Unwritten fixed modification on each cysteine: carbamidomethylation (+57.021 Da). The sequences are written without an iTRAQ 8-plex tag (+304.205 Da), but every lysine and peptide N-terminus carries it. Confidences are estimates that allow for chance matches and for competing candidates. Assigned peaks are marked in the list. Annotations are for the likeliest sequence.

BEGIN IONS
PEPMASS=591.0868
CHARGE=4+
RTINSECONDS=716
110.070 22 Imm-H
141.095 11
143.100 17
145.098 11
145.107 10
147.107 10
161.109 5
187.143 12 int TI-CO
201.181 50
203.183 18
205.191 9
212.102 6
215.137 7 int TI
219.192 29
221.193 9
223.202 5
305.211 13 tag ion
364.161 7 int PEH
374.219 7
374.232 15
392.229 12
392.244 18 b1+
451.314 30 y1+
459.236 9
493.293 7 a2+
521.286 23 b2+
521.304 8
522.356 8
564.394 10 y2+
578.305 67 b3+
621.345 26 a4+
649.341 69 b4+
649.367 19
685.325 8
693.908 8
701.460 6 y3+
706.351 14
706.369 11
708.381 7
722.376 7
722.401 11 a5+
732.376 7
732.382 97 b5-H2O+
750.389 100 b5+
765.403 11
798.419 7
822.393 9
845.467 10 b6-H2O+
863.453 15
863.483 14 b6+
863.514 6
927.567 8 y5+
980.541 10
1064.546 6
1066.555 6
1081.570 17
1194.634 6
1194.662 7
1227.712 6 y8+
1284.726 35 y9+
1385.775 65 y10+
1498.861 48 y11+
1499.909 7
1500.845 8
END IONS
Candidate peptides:
  SEGATILTGGSRPEHLK | near certain, 99%
PTMs: only the fixed ones
Theoretical neutral mass: 2360.3273 Da
Precursor mass error: -3.9 ppm
Matched intensity: 61%
Measured neutral mass: 2360.318 Da
Order not fixed by the main ion series: G10-R12, P13-E14

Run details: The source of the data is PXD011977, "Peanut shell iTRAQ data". The analysed material came from Arachis hypogaea. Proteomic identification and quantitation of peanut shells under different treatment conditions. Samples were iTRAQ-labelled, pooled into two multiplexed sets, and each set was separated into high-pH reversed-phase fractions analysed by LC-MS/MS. Sample conditions: run type: fraction series; material: shell; extract: high-pH reversed-phase peptide fraction; itraq channels: mixed treatment conditions. Enzyme used for proteolysis: trypsin. Mass spectrometer: TripleTOF 5600.